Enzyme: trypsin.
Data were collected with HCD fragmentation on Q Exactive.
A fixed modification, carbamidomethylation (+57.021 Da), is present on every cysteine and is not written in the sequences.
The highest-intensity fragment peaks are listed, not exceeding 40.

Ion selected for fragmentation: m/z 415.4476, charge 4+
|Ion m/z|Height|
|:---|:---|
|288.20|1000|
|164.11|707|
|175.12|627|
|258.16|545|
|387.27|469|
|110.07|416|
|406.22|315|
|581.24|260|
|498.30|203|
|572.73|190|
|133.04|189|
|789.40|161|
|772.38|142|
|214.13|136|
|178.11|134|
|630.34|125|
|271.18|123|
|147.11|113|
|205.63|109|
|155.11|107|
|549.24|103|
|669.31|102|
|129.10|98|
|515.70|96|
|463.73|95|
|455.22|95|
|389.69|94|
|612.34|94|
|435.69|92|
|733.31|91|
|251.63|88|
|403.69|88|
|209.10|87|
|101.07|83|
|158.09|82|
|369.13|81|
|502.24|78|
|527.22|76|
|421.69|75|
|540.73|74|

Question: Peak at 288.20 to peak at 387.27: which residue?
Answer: The two peaks differ by 99.07; this matches valine (V), residue mass 99.07.

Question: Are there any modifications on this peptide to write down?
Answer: Yes (oxidation on M4).

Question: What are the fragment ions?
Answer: 175.12 [y1 +R]; 288.20 [y2 +I]; 387.27 [y3 +V]; 789.40 [y6 +CNQ]; 463.73 [y7++ +H]; 258.16 [b2 +RT]; 178.11 [b3++ +P]; 502.24 [b4 +M(ox)]; 251.63 [b4++]; 733.31 [b6 +CA]; 435.69 [b7++ +H]; 515.70 [b8++ +C]; 572.73 [b9++ +N]; 158.09 [y1-NH3]; 271.18 [y2-NH3]; 498.30 [y4-NH3]; 612.34 [y5-NH3]; 772.38 [y6-NH3]; 455.22 [y7-NH3++]; 669.31 [b6-CH4SO]; 209.10 [internal-AH]; 369.13 [internal-CAH]; 101.07 [imm(Q)]; 110.07 [imm(H)]; 133.04 [imm(C(cam))]

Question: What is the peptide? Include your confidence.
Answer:
1. RTPM(ox)CAHCNQVIR (confidence 99%)

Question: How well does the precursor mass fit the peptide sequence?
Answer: The calculated m/z comes out at 415.4473, for an error of +0.8 ppm.

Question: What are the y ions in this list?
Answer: y1, y2, y3, y6 and y7.

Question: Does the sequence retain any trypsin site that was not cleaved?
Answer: Uncut after R1; total 1.

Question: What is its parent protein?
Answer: PDZ and LIM domain protein 5 (PDLIM5, Q96HC4), residues 416 to 428.